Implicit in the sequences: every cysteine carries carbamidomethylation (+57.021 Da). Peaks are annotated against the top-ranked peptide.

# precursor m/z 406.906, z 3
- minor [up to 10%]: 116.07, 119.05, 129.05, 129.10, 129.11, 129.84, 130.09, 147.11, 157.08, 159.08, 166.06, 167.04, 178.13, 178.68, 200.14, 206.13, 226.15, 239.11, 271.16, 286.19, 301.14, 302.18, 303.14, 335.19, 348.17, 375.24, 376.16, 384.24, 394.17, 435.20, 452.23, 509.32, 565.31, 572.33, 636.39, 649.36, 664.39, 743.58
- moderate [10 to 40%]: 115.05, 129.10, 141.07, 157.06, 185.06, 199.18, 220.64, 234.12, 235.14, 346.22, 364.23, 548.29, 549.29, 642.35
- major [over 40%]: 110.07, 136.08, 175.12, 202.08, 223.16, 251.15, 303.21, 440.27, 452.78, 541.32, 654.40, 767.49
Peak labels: y1 +R = 175.12 | y2 +K = 303.21 | y3 +H = 440.27 | y3^2 = 220.64 | y4 +T = 541.32 | y4^2 = 271.16 | y5 +I = 654.40 | y6 +L = 767.49 | y6^2 = 384.24 | y7^2 +H = 452.78 | y7^3 = 302.18 | y8^2 +L = 509.32 | b2 +SN = 202.08 | b4 +LH = 452.23 | b5 +L = 565.31 | y2-17 = 286.19 | y5-18 = 636.39 | y6-18^2 = 375.24 | b2-17 = 185.06 | b4-17 = 435.20 | b5-17 = 548.29 | internal-LH-28 = 223.16 | internal-TH = 239.11 | internal-LH = 251.15 | internal-LHL = 364.23 | H immonium = 110.07
Best hit: SNLHLITHKR
Match confidence: confident, 99%
Competing matches: -
Calculated mass: 1217.6993 Da
Explained intensity: 68%
Bond coverage: 8 of 9
From protein: Zinc finger protein 597 (ZNF597, Q96LX8)
Neutral mass: 1217.696 Da
Residues the ladder does not order: S1-N2

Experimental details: The sample is from Homo sapiens. Protein cleavage by trypsin. Fragmented by HCD.